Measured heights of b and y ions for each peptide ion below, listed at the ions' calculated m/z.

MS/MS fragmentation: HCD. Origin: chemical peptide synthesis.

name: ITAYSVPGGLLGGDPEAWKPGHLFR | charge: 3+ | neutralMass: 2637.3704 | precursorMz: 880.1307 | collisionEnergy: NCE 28
  175.119 [4] y1
  215.139 [11] b2
  286.176 [7] b3
  322.187 [2] y2
  427.753 [1] y7(2+)
  435.271 [2] y3
  449.239 [5] b4
  536.271 [4] b5
  556.312 [1] y9(2+)
  629.352 [2] y5
  635.340 [9] b6
  669.359 [24] y11(2+)
  726.405 [32] y6
  755.383 [2] y13(2+)
  783.894 [5] y14(2+)
  840.436 [5] y15(2+)
  854.500 [7] y7
  896.978 [1] y16(2+)
  925.489 [3] y17(2+)
  954.000 [4] y18(2+)
  1002.526 [100] y19(2+)
  1040.579 [2] y8
  1052.060 [5] y20(2+)
  1095.576 [7] y21(2+)
  1111.616 [3] y9
  1177.108 [3] y22(2+)
  1212.627 [2] y23(2+)
  1337.711 [19] y11
  1452.738 [1] y12
  1509.760 [1] y13
  1566.781 [4] y14

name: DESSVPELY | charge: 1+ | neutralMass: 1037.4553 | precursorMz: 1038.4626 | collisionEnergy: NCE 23
  245.077 [1] b2
  295.165 [2] y2
  332.109 [1] b3
  419.141 [2] b4
  424.208 [1] y3
  518.209 [5] b5
  521.261 [100] y4
  615.262 [1] b6
  620.329 [2] y5
  707.361 [1] y6
  744.305 [1] b7
  794.393 [1] y7
  857.389 [6] b8

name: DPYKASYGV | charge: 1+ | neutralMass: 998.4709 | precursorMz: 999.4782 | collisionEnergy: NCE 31
  213.087 [56] b2
  338.171 [3] y3
  376.150 [80] b3
  496.240 [3] y5
  504.245 [51] b4
  575.282 [100] b5
  624.335 [68] y6
  662.314 [47] b6
  787.398 [15] y7
  825.378 [35] b7
  882.399 [10] b8
  884.451 [67] y8